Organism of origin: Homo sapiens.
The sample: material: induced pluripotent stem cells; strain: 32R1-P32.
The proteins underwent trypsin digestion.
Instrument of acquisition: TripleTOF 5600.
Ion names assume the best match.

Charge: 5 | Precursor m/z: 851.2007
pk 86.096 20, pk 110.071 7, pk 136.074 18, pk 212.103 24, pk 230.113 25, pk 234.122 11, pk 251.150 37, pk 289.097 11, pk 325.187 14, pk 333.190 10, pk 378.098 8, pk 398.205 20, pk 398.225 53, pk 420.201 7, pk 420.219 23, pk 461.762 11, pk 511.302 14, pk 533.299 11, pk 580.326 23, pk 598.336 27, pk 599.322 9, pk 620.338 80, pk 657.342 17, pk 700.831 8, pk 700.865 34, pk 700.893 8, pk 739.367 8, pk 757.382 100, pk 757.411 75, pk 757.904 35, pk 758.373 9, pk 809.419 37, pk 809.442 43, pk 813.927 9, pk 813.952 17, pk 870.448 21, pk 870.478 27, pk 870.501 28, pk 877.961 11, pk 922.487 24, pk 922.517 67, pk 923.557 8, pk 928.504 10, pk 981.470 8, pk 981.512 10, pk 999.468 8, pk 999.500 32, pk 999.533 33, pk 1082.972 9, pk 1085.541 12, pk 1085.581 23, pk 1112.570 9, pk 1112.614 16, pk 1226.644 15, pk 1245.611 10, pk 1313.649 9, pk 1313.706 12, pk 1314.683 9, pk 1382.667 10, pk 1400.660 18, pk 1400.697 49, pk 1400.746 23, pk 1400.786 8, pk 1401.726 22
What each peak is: 333.19 y3 +TGR; 420.22 y4 +S; 533.30 y5 +L; 620.34 y6 +S; 757.38 y7 +H; 870.48 y8 +L; 999.53 y9 +E; 1112.61 y10 +L; 1226.64 y11 +N; 1313.71 y12 +S; 657.34 y12 2+; 1400.70 y13 +S; 700.87 y13 2+; 757.41 y14 2+ +I; 813.95 y15 2+ +L; 877.96 y16 2+ +Q; 928.50 y17 2+ +T; 251.15 b2 +IH; 398.23 b3 +F; 511.30 b4 +I; 598.34 b5 +S; 809.44 b7 +PN; 922.52 b8 +I; 461.76 b8 2+; 1085.58 b9 +Y; 1245.61 b10 +C[+57.0215]; 1082.97 b20 2+; 981.51 y9-H2O; 580.33 b5-H2O; 212.10 PN internal; 230.11 TQ internal; 289.10 C[+57.0215]GA internal; 325.19 PNI internal; 86.10 immonium L/I; 110.07 immonium H; 136.07 immonium Y
First choice: IHFISPNIYC[+57.0215]C[+57.0215]GAGTAADTDMTTQLISSNLELHSLSTGR (confidence 0.99)
Error: -8.5 ppm | Cleavages seen: 24 of 38 | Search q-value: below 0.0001 | Organism: Homo sapiens